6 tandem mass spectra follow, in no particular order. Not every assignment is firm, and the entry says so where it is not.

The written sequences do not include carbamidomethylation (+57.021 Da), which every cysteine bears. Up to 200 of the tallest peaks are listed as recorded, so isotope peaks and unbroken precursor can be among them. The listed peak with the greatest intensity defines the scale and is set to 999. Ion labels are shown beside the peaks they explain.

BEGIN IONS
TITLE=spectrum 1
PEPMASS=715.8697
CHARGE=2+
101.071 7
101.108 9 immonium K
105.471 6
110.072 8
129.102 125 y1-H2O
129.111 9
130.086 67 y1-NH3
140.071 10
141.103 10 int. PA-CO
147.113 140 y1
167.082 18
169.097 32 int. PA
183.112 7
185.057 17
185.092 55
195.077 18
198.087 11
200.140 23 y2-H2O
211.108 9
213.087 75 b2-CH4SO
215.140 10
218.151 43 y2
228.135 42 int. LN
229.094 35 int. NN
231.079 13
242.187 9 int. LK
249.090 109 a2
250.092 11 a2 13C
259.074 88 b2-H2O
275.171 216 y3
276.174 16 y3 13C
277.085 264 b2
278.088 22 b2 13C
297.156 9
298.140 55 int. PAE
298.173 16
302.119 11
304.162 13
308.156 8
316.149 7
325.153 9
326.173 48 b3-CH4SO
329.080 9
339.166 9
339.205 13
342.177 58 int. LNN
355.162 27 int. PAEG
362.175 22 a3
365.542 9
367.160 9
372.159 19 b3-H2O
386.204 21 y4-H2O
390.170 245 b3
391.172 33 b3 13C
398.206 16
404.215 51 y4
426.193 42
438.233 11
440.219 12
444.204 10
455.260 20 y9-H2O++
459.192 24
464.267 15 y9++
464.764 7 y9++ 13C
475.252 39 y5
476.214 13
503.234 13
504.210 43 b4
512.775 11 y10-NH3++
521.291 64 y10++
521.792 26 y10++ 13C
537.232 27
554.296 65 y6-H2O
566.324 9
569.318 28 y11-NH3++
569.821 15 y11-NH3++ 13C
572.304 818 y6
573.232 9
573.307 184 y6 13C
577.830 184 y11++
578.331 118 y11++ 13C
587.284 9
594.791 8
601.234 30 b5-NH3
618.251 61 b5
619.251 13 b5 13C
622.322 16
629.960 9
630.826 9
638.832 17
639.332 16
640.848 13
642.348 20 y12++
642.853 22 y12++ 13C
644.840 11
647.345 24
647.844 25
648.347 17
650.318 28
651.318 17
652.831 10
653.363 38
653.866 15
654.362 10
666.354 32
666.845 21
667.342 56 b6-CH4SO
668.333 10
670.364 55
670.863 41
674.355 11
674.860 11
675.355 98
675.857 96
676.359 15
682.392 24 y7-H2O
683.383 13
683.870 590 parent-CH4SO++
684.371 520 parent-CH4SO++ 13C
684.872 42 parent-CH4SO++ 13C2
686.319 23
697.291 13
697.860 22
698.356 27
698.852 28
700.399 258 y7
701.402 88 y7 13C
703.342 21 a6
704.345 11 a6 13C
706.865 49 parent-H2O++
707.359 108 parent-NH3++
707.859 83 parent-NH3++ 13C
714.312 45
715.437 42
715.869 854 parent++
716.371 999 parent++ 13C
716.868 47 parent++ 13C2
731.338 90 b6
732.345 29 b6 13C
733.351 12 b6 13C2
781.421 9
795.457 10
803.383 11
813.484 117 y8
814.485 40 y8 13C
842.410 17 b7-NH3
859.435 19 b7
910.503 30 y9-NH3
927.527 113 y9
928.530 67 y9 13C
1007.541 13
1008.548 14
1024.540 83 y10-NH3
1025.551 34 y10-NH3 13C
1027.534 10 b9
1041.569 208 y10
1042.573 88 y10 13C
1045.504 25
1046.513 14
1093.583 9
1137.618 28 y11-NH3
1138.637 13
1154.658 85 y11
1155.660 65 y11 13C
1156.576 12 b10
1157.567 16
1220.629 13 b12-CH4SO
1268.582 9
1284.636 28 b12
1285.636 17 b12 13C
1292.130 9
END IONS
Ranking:
  M(ox)ELNNLKPAEGAK (near certain, 99%)

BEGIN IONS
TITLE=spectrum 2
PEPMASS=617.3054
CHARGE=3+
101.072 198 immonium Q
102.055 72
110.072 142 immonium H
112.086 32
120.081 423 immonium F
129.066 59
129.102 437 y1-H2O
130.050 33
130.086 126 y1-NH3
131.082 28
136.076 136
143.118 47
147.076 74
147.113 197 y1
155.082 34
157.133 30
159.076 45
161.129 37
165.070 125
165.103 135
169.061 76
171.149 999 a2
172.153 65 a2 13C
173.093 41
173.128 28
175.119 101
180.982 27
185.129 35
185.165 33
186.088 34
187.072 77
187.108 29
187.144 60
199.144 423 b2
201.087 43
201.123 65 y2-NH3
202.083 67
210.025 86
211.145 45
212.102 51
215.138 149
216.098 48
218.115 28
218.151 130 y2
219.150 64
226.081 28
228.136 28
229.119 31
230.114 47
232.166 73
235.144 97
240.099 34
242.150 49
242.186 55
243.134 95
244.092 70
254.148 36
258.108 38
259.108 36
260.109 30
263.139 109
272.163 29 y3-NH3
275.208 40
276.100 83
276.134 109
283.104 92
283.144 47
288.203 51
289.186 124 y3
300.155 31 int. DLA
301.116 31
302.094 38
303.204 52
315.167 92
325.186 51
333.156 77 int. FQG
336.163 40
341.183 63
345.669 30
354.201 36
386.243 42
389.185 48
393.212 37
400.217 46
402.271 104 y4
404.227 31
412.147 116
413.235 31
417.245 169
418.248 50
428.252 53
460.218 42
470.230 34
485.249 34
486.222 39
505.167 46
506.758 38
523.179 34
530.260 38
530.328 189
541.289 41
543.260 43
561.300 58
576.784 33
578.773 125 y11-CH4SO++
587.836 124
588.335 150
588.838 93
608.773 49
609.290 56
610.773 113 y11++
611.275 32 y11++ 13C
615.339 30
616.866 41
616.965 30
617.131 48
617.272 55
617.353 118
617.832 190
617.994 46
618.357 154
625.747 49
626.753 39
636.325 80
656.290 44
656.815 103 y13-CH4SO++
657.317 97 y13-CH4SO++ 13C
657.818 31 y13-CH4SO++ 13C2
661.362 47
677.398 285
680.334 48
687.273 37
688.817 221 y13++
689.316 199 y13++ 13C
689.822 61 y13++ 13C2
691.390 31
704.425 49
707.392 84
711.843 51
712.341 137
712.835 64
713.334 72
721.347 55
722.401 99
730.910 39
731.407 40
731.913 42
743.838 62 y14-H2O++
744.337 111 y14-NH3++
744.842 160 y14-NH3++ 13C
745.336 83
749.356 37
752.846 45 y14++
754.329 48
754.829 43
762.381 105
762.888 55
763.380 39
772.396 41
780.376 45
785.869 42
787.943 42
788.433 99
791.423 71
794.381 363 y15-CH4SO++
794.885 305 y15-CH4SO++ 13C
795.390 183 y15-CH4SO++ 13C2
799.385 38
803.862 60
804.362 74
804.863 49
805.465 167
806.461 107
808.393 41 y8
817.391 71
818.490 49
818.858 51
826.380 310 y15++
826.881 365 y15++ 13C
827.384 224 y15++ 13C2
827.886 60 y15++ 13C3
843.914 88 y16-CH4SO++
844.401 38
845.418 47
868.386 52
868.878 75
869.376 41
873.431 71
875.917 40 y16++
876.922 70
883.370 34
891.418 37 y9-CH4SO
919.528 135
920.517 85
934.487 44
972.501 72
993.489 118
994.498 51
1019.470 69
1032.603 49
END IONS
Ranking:
  VVFQGVHQM(ox)M(ox)GSDLAAK (very likely, 85%)
  another sequence or form (long shot, 15%)

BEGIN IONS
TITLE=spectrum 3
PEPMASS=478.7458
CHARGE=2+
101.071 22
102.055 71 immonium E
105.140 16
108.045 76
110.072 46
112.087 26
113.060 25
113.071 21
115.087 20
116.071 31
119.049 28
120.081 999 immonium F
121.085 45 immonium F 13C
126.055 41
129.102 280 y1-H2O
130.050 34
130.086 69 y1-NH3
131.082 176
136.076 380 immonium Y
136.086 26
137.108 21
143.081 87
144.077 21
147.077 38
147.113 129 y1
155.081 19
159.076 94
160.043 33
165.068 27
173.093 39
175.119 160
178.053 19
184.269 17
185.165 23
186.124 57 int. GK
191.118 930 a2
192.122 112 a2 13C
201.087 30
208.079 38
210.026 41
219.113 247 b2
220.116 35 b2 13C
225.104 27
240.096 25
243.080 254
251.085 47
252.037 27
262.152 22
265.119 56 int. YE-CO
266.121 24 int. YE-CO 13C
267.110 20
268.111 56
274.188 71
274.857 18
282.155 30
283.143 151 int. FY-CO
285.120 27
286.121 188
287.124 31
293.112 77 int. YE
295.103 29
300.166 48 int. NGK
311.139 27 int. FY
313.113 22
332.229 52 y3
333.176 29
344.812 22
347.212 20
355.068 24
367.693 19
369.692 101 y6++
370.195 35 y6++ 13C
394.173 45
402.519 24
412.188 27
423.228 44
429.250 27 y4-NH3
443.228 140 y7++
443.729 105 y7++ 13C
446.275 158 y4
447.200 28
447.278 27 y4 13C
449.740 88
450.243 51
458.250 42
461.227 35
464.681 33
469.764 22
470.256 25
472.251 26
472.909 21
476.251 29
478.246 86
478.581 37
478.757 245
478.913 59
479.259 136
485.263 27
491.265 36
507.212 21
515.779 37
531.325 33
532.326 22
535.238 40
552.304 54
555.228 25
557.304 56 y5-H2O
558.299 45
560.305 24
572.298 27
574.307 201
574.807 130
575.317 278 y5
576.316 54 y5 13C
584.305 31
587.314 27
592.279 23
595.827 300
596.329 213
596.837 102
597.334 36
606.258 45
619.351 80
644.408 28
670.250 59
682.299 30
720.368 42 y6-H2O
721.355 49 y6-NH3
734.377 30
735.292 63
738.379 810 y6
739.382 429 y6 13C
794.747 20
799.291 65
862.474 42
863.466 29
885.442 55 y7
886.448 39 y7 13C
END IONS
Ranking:
  AFYENGKK (very likely, 95%)

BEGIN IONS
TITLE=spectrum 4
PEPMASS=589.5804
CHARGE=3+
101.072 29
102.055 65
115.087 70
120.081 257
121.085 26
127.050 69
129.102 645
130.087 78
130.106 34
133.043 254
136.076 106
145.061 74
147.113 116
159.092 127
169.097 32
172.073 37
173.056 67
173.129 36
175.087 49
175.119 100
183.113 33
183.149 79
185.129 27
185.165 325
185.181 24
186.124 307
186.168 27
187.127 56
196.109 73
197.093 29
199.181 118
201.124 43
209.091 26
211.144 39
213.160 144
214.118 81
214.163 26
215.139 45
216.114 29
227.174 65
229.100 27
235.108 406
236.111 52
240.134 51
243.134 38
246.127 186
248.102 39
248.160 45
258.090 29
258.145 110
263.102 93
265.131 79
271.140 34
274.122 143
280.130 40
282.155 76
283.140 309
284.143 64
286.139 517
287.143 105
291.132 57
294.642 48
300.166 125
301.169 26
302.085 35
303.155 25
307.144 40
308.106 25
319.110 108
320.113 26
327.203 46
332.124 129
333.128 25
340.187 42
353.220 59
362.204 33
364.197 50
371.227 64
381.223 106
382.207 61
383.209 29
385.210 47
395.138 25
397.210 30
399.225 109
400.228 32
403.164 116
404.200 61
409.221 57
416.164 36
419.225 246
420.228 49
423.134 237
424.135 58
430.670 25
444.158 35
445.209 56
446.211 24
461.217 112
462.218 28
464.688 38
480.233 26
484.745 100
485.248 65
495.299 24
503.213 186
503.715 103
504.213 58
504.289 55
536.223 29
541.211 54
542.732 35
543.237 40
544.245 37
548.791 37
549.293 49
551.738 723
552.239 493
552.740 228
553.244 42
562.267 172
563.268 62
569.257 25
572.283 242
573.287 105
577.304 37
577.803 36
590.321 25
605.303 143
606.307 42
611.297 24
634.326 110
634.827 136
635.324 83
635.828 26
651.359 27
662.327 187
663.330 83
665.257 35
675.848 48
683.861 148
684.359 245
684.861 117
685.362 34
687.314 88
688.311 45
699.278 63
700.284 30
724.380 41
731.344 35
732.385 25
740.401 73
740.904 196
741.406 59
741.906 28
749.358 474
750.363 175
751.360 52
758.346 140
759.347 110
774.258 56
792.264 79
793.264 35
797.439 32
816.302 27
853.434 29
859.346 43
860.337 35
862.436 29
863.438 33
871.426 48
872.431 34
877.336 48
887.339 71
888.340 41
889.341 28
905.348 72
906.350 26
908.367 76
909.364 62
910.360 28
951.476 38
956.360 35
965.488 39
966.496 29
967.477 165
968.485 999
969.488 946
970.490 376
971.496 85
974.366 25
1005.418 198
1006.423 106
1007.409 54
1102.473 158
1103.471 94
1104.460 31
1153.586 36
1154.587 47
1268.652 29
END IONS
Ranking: unassigned

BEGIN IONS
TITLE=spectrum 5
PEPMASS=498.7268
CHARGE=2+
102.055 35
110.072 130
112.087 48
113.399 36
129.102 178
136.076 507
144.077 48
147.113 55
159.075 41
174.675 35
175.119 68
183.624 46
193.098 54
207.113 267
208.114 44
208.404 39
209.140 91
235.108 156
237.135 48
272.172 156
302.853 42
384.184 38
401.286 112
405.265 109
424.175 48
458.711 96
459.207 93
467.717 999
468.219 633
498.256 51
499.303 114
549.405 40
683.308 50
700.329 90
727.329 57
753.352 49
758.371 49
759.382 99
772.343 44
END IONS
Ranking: no peptide assigned

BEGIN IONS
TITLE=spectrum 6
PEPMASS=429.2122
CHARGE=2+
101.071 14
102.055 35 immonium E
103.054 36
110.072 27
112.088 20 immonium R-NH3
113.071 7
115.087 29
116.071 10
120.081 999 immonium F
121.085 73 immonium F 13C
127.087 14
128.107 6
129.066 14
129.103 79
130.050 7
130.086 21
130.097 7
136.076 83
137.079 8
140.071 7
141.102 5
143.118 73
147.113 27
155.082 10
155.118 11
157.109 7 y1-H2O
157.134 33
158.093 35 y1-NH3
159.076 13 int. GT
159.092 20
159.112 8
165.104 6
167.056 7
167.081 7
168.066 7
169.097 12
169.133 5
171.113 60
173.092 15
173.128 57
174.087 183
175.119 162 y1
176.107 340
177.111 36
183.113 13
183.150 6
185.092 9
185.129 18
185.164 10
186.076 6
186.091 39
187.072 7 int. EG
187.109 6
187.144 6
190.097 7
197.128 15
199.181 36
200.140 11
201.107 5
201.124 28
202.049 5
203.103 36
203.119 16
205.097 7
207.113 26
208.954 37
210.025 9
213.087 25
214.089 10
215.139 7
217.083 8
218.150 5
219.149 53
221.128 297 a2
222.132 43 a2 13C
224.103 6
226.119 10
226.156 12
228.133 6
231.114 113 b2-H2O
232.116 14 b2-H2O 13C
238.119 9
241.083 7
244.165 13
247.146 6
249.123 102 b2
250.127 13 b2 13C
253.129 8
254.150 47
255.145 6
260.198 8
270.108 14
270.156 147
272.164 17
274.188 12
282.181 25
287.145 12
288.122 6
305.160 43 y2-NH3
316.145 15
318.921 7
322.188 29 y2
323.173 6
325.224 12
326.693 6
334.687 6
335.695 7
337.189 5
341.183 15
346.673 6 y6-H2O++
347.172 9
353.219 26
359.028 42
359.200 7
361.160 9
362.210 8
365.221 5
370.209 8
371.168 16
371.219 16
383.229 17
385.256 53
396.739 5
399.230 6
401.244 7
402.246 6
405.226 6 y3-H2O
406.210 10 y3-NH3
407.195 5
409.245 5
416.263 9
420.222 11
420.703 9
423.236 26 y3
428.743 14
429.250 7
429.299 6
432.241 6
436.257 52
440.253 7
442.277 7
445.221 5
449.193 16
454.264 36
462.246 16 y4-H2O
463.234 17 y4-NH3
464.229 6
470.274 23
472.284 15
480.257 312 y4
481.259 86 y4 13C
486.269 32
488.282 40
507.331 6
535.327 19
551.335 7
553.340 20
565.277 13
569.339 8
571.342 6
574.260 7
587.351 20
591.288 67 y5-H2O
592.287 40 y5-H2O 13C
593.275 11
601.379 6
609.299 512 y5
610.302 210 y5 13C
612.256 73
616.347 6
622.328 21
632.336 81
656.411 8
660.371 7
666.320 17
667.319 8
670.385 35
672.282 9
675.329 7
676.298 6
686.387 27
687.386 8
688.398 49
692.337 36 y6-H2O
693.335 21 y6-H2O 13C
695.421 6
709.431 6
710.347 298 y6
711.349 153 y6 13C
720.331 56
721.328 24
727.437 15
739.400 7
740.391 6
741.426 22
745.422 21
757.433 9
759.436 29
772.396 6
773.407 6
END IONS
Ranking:
  FTEGTFR (very likely, 95%)

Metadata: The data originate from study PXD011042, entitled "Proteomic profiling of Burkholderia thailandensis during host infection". Species in the dataset: Homo sapiens and Burkholderia thailandensis. Conditions of this sample: extract: total lysate (input); fraction: gel band 10. The digestion used trypsin. Data were collected on Q Exactive.